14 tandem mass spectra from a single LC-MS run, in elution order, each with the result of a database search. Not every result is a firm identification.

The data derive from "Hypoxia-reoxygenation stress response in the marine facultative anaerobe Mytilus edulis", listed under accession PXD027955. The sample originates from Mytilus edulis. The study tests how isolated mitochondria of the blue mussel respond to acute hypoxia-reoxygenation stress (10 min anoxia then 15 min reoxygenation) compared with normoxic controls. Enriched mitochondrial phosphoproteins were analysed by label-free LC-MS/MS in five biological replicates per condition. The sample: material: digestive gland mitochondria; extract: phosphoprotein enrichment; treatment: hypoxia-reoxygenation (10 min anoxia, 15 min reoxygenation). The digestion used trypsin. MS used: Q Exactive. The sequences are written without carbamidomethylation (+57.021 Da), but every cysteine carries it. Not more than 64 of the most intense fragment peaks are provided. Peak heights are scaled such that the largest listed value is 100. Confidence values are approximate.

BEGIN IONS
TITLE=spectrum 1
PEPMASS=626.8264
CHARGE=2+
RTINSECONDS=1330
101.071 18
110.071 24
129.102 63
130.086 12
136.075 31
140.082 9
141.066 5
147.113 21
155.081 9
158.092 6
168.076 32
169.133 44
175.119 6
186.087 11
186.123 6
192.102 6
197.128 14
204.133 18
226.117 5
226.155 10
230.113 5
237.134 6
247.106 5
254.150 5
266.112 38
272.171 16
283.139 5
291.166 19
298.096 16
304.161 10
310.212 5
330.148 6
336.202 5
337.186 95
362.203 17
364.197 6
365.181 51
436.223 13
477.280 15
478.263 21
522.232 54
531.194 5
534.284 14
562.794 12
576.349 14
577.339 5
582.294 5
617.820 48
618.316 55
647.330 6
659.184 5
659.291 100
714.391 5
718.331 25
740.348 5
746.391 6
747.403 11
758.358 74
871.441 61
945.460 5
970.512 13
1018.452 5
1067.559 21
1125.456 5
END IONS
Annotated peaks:
ion	m/z
y1 +K	147.113
y2 +G	204.133
y3 +S	291.166
y4 +A	362.203
y5 +C	522.232
y6 +H	659.291
y6²⁺	330.148
y7 +V	758.358
y8 +L	871.441
y8²⁺	436.223
y9 +V	970.512
y10 +P	1067.559
y10²⁺	534.284
y11²⁺ +G	562.794
b2 +QG	186.087
b3 +P	283.139
y1-H2O	129.102
y1-NH3	130.086
y2-H2O	186.123
y7-H2O	740.348
b2-H2O	168.076
b3-NH3	266.112
b4-H2O	364.197
b4-NH3	365.181
b5-H2O	477.280
b5-NH3	478.263
b6-H2O	576.349
b7-NH3	714.391
b9-NH3	945.460
a1	101.071
a2	158.092
precursor-H2O²⁺	617.820
precursor-NH3²⁺	618.316
int. GP	155.081
int. PV-CO	169.133
int. PV	197.128
int. VH	237.134
int. GPV	254.150
int. HC	298.096
int. PVL	310.212
H immonium	110.071
Interpretation: QGPVLVHCASGK
Conf.: confident

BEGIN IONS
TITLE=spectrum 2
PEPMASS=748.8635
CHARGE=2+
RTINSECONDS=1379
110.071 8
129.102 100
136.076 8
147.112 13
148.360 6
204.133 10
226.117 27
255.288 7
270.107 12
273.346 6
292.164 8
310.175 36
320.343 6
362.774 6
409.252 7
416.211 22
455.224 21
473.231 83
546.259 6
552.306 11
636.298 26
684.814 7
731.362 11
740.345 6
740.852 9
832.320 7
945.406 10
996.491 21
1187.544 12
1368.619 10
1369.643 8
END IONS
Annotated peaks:
ion	m/z
y1 +K	147.112
y2 +Y	310.175
y4 +NK	552.306
y8	996.491
y11 +DQE	1368.619
y11²⁺	684.814
b7	832.320
b8 +L	945.406
b10 +NK	1187.544
y1-H2O	129.102
y2-H2O	292.164
b2-H2O	226.117
precursor-NH3²⁺	740.345
Y immonium	136.076
precursor-NH3²⁺ 13C	740.852
Interpretation: KDQEDESLNKYK
Conf.: confident

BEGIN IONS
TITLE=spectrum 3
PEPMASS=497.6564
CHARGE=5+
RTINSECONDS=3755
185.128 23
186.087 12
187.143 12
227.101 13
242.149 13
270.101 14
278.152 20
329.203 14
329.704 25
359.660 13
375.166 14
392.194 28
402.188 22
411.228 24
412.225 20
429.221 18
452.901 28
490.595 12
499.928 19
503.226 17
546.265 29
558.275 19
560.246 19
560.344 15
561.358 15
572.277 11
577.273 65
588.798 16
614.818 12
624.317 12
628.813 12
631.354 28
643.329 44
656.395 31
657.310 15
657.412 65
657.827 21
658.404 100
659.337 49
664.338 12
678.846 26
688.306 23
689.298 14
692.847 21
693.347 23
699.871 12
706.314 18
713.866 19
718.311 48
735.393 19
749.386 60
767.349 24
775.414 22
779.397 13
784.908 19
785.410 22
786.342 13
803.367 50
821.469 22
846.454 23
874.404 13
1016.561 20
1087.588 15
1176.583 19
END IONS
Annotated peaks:
ion	m/z
y2 +MK	278.152
y3 +N	392.194
y5 +GQ	577.273
y6 +E	706.314
y7 +P	803.367
y7²⁺	402.188
y8 +A	874.404
b2 +LA	185.128
b3 +G	242.149
b13²⁺	749.386
b13³⁺	499.928
y3-NH3	375.166
y4-NH3	503.226
y5-NH3	560.246
y6-H2O	688.306
y7-NH3	786.342
Interpretation: LAGIVRPHDLQCHLAPEGQNMK
Conf.: probable

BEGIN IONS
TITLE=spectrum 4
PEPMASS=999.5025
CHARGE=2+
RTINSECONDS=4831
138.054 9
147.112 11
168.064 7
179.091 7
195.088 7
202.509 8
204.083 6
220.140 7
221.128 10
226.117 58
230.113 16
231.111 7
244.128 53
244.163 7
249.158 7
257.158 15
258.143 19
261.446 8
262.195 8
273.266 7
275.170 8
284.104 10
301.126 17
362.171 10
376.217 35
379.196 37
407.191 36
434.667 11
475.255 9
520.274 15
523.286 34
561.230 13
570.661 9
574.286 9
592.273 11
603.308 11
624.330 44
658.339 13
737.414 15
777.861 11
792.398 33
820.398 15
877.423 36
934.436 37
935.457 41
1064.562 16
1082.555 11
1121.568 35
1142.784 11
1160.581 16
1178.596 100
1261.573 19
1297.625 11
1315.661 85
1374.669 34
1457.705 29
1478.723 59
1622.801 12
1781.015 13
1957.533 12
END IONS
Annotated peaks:
ion	m/z
y1 +K	147.112
y2 +Q	275.170
y3 +T	376.217
y4 +F	523.286
y5 +T	624.330
y6 +L	737.414
y9 +PTE	1064.562
y10 +G	1121.568
y11 +G	1178.596
y12 +H	1315.661
y12²⁺	658.339
y13 +Y	1478.723
b3 +GSV	244.128
b4 +Y	407.191
b5 +I	520.274
b7 +YH	820.398
b8 +G	877.423
b9 +G	934.436
b12 +PTE	1261.573
b13 +L	1374.669
b15 +TF	1622.801
y2-H2O	257.158
y2-NH3	258.143
y11-H2O	1160.581
b3-H2O	226.117
b14-H2O	1457.705
a4	379.196
a7	792.398
int. HG	195.088
int. TQ	230.113
int. YH	301.126
Interpretation: GSVYIYHGGPTELTFTQK
Conf.: confident

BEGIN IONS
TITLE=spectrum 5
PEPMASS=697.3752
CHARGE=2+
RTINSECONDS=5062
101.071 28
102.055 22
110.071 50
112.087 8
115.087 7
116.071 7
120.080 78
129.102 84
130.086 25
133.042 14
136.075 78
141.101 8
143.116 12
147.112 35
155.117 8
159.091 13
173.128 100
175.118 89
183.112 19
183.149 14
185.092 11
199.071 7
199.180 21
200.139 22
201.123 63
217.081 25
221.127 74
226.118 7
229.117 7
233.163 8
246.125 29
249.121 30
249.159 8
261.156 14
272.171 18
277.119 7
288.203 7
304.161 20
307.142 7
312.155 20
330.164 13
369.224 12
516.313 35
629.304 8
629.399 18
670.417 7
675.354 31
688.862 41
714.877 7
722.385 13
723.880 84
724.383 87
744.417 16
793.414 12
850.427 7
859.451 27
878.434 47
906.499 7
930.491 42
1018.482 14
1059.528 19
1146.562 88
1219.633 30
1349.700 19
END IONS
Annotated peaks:
ion	m/z
y1 +R	175.118
y4 +LID	516.313
b7	878.434
b10 +LID	1219.633
precursor-NH3²⁺	688.862
Q immonium	101.071
R-NH3 immonium	112.087
Y immonium	136.075
Interpretation: RTTYLQDLIDR
Conf.: possible

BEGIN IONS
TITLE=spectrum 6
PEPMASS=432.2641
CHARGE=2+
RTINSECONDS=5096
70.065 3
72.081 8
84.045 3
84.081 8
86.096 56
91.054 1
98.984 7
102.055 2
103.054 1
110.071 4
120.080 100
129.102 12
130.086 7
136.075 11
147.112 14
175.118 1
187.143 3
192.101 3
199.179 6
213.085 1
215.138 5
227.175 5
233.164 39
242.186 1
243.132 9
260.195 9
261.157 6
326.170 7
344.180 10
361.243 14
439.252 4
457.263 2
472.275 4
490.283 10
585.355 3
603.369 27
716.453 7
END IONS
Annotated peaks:
ion	m/z
y1 +K	147.112
y2 +L	260.195
y3 +T	361.243
y4 +E	490.283
y5 +I	603.369
y6 +L	716.453
b2 +FL	261.157
y1-H2O	129.102
y1-NH3	130.086
y2-H2O	242.186
y4-H2O	472.275
y5-H2O	585.355
a2	233.164
int. TL-CO	187.143
int. LI-CO	199.179
int. TL	215.138
int. LI	227.175
int. IE	243.132
int. IET-H2O	326.170
int. IET	344.180
int. LIET	457.263
E-H2O immonium	84.045
K-NH3 immonium	84.081
L/I immonium	86.096
E immonium	102.055
F immonium	120.080
Interpretation: FLIETLK
Conf.: confident

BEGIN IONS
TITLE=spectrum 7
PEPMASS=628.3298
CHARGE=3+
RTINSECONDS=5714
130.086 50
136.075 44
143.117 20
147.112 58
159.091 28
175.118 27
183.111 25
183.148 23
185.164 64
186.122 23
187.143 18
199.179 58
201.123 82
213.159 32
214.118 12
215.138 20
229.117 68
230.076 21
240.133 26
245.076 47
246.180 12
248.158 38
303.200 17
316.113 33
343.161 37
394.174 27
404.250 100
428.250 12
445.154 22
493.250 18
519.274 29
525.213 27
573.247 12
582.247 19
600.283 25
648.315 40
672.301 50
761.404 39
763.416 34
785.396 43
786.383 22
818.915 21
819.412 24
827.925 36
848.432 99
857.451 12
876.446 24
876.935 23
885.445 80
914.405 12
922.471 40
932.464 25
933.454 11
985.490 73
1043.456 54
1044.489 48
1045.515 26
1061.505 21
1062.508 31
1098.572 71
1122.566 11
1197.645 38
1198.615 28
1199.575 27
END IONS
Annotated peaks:
ion	m/z
y1 +K	147.112
y2 +V	246.180
y3 +G	303.200
y4 +T	404.250
y5 +D	519.274
y6 +E	648.315
y7 +I	761.404
y8 +S	848.432
y9 +H	985.490
y9²⁺	493.250
y10 +L	1098.572
y11 +V	1197.645
y14²⁺ +AEK	763.416
y15²⁺ +E	827.925
y16²⁺ +D	885.445
b2 +ID	229.117
b7	785.396
b10 +LHS	1122.566
b15²⁺	819.412
y1-NH3	130.086
y15-H2O²⁺	818.915
y16-H2O²⁺	876.446
y16-NH3²⁺	876.935
a2	201.123
int. VL-CO	185.164
int. VL	213.159
int. DE	245.076
int. DEA	316.113
int. AEKV	428.250
int. DEAE	445.154
Interpretation: IDEAEKVLHSIEDTGVK
Conf.: confident

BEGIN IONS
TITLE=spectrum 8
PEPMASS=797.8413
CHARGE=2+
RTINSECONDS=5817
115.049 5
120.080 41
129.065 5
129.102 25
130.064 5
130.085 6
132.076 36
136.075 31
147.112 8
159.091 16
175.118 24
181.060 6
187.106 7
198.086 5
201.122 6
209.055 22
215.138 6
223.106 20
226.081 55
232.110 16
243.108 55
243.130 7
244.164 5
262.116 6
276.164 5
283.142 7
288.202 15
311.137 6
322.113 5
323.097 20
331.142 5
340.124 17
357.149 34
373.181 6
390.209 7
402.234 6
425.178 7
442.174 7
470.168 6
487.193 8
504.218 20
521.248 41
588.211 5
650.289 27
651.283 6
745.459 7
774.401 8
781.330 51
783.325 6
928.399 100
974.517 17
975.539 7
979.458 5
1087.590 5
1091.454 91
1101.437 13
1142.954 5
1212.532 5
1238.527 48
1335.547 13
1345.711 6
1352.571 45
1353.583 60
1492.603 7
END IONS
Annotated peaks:
ion	m/z
y1 +R	175.118
y2 +T	276.164
y3 +N	390.209
y4 +M	521.248
y5 +E	650.289
y6 +M	781.330
y7 +F	928.399
y8 +Y	1091.454
y9 +F	1238.527
y10 +N	1352.571
b2 +NQ	243.108
b3 +N	357.149
b4 +F	504.218
y3-NH3	373.181
y10-NH3	1335.547
b2-NH3	226.081
b3-NH3	340.124
b4-NH3	487.193
int. NF	262.116
int. FY-CO	283.142
int. FY	311.137
int. NFY	425.178
int. YFM	442.174
F immonium	120.080
Y immonium	136.075
y10 13C	1353.583
Interpretation: NQNFYFMEMNTR
Conf.: confident

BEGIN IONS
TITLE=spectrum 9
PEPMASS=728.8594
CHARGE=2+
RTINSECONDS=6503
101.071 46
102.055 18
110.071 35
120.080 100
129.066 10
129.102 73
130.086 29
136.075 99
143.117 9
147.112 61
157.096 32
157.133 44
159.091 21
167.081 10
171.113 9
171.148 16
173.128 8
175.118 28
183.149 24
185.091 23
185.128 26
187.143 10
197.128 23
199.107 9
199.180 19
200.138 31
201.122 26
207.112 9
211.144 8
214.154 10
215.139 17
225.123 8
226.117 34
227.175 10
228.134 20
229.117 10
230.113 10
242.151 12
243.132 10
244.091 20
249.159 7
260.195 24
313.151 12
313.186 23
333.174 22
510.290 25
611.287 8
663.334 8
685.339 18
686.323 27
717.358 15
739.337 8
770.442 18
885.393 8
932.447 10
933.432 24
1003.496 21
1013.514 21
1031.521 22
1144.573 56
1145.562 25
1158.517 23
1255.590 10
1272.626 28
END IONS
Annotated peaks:
ion	m/z
y1 +K	147.112
y2 +I	260.195
y4 +SY	510.290
y6 +FL	770.442
y8 +NE	1013.514
y9 +M	1144.573
y10 +Q	1272.626
y11²⁺ +P	685.339
b2 +SP	185.091
b3 +Q	313.151
y1-H2O	129.102
y1-NH3	130.086
y10-NH3	1255.590
b2-H2O	167.081
a2	157.096
Q immonium	101.071
E immonium	102.055
F immonium	120.080
Y immonium	136.075
Interpretation: SPQMNEFLSYIK
Conf.: confident

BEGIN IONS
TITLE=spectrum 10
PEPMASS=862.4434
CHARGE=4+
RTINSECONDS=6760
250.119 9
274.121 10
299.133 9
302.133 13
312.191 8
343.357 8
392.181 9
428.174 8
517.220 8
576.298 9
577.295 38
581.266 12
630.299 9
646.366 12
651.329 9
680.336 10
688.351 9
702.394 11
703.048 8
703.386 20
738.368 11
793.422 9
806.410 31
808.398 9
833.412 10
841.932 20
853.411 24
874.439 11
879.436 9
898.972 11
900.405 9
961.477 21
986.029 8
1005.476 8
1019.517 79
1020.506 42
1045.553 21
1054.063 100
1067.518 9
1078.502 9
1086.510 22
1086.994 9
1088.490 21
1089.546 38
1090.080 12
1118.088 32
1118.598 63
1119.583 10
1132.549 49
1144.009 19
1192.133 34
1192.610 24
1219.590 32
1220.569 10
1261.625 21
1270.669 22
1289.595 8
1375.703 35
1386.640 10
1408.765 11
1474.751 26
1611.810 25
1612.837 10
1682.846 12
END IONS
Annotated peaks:
ion	m/z
y5	581.266
y6 +V	680.336
y7 +L	793.422
y9 +PE	1019.517
y12 +NNK	1375.703
y12²⁺	688.351
y13 +V	1474.751
y14 +H	1611.810
y14²⁺	806.410
y15 +A	1682.846
y15²⁺	841.932
y19²⁺	1054.063
y19³⁺	703.048
y21²⁺ +GA	1118.088
y24²⁺ +GTF	1270.669
b5	517.220
b6 +L	630.299
y15-NH3²⁺	833.412
y19-NH3²⁺	1045.553
b3-H2O	299.133
b4-H2O	428.174
int. TEA	302.133
int. PTI	312.191
y19³⁺ 13C	703.386
y21²⁺ 13C	1118.598
Interpretation: NTTEALNYGTFGAPTIIAHVNNKPELVFGSDR
Conf.: probable

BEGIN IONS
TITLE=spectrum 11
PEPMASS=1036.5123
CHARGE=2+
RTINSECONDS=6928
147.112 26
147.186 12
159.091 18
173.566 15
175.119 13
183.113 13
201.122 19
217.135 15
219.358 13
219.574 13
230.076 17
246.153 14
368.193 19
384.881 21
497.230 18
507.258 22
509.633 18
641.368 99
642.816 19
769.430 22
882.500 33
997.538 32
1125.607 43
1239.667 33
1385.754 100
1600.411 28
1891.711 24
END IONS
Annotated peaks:
ion	m/z
y1 +R	175.119
y2 +A	246.153
y7	641.368
y8 +Q	769.430
y9 +I	882.500
y10 +D	997.538
y11 +Q	1125.607
y13 +FI	1385.754
b2 +DN	230.076
Interpretation: DNAESGIFIQDIQPGGIAAR
Conf.: probable

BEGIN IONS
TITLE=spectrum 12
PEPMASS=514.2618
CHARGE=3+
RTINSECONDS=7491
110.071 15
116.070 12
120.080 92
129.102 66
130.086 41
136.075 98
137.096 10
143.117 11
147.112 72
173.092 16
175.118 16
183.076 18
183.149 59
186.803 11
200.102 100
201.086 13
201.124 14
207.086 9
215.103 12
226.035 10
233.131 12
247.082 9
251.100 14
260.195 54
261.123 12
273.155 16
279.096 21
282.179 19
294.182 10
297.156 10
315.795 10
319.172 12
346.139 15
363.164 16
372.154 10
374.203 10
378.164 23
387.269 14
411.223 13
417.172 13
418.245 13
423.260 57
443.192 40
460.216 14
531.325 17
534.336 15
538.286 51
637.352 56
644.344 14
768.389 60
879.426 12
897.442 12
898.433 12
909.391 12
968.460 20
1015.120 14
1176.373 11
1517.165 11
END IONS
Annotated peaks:
ion	m/z
y1 +K	147.112
y2 +L	260.195
y3 +Y	423.260
y4 +D	538.286
y5 +V	637.352
y6 +M	768.389
y7 +E	897.442
y8 +A	968.460
b2 +AQ	200.102
b3 +Y	363.164
b4 +P	460.216
b6 +IA	644.344
y1-H2O	129.102
y1-NH3	130.086
y7-H2O	879.426
b2-NH3	183.076
b3-NH3	346.139
b4-NH3	443.192
int. AE-CO	173.092
int. AE	201.086
int. VD	215.103
int. DY-CO	251.100
int. YP	261.123
int. DY	279.096
int. PIA	282.179
int. YPI	374.203
int. VDY	378.164
int. PIAE	411.223
Y immonium	136.075
Interpretation: AQYPIAEMVDYLK
Conf.: confident

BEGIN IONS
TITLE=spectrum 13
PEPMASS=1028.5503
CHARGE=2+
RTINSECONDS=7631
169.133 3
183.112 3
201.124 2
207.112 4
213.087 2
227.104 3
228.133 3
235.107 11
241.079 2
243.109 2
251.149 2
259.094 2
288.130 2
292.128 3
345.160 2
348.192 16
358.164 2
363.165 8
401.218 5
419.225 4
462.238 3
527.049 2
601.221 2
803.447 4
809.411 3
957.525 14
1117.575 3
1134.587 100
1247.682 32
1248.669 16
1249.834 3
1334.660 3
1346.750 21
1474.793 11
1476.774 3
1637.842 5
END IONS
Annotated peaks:
ion	m/z
y7	803.447
y10 +PSF	1134.587
y11 +I	1247.682
y12 +V	1346.750
y13 +Q	1474.793
y14 +Y	1637.842
b2 +SF	235.107
b3 +I	348.192
b4 +A	419.225
b7 +YQV	809.411
y10-NH3	1117.575
b4-H2O	401.218
a2	207.112
int. QV	228.133
int. YQ	292.128
int. AYQ	363.165
Interpretation: SFIAYQVIPSFSNIQVSR
Conf.: probable

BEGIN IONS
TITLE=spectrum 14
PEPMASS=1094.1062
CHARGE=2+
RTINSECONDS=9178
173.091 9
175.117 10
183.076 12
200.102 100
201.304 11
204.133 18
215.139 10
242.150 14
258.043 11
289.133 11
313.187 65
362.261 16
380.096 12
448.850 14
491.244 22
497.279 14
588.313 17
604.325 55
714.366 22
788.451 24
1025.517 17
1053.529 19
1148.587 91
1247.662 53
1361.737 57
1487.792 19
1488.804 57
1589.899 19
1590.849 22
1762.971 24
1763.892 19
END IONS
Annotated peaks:
ion	m/z
y5	491.244
y6 +L	604.325
y8 +AL	788.451
y12	1148.587
y13 +V	1247.662
y16 +GAL	1488.804
b2 +AQ	200.102
b3 +L	313.187
b2-NH3	183.076
int. TA	173.091
int. LT	215.139
int. QL	242.150
Interpretation: AQLLTATGALVGAMTALLADSAK
Conf.: probable